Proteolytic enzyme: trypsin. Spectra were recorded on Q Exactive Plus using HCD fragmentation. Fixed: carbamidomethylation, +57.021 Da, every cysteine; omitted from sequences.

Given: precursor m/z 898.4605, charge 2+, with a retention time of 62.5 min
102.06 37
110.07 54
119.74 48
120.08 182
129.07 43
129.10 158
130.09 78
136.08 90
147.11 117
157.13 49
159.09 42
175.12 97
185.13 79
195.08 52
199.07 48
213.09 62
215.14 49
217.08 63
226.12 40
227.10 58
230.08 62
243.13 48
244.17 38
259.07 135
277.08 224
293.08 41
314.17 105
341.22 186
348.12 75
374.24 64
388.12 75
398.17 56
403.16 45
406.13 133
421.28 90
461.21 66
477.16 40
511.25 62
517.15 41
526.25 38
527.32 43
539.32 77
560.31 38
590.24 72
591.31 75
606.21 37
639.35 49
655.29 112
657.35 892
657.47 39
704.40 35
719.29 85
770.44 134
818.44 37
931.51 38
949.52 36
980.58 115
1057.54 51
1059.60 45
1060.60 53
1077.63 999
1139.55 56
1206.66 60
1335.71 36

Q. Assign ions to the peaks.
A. y10+ 1077.63, y6+ 657.35, EM[Oxidation] internal 277.08, y1-H2O+ 129.10, EM[Oxidation]-H2O internal 259.07, y7+ 770.44, EM[Oxidation]E internal 406.13, y1+ 147.11, y9+ 980.58, b6-CH4SO+ 655.29, b3+ 314.17, PPLL internal 421.28, b6+ 719.29, b2+ 185.13, y1-NH3+ 130.09, y10++ 539.32, AEM[Oxidation] internal 348.12, EM[Oxidation]E-H2O internal 388.12, b5+ 590.24, b4+ 461.21, y3+ 374.24, PGENI internal 511.25, y11+ 1206.66, EP internal 227.10, b10+ 1139.55, PGEN internal 398.17, y10-NH3+ 1060.60, a2+ 157.13, y6-H2O+ 639.35, y10-H2O+ 1059.60, AEM[Oxidation]E internal 477.16, y5+ 560.31, b5-CH4SO+ 526.25, E immonium 102.06, y12+ 1335.71

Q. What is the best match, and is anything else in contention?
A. LAEM[Oxidation]EEPPLLPGENIK, probability 0.99

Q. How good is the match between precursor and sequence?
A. m/z calculated: 898.4610. Resulting error: -0.5 ppm.

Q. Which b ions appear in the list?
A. b2, b3, b4, b5, b6 and b10.